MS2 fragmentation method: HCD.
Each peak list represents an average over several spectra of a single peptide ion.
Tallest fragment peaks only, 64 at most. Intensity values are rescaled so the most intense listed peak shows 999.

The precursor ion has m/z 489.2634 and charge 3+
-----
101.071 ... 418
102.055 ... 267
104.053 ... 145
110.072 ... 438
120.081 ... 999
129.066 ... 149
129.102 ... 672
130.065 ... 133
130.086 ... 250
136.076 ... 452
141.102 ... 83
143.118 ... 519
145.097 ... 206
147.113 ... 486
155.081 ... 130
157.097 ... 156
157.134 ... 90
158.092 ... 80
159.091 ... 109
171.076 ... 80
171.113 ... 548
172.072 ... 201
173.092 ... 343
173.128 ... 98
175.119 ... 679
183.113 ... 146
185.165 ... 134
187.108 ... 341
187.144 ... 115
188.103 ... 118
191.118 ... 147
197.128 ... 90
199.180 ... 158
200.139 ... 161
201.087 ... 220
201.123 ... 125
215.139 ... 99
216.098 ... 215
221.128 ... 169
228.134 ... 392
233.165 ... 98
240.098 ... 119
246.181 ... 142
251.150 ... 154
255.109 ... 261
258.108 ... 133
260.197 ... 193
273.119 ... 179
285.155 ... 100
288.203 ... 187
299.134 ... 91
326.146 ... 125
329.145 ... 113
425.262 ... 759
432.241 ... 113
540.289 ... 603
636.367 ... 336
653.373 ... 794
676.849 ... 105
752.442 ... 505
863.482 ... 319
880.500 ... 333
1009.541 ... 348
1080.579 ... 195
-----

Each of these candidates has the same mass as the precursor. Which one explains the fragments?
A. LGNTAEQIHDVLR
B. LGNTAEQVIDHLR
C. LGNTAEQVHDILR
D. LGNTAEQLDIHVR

It's B: LGNTAEQVIDHLR. Looking at matched b and y ions, we get 9 for A, 12 for B, 10 for C and 8 for D.

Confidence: confident, 99%
Peak assignments: 101.071: Q immonium | 102.055: E immonium | 110.072: H immonium | 143.118: a2 | 145.097: TA-CO internal | 155.081: TA-H2O internal | 158.092: y1-NH3 | 171.113: b2 | 172.072: GN internal | 173.092: TA internal | 175.119: y1 | 188.103: NT-CO internal | 200.139: QV-CO internal | 201.087: AE internal | 216.098: NT internal | 228.134: QV internal | 240.098: EQ-H2O internal | 251.150: HL internal | 255.109: GNT-H2O internal | 258.108: EQ internal | 273.119: GNT internal | 285.155: b3 | 288.203: y2 | 329.145: AEQ internal | 425.262: y3 | 432.241: y7-NH3++ | 540.289: y4 | 653.373: y5 | 676.849: y12++ | 752.442: y6 | 880.500: y7 | 1009.541: y8 | 1080.579: y9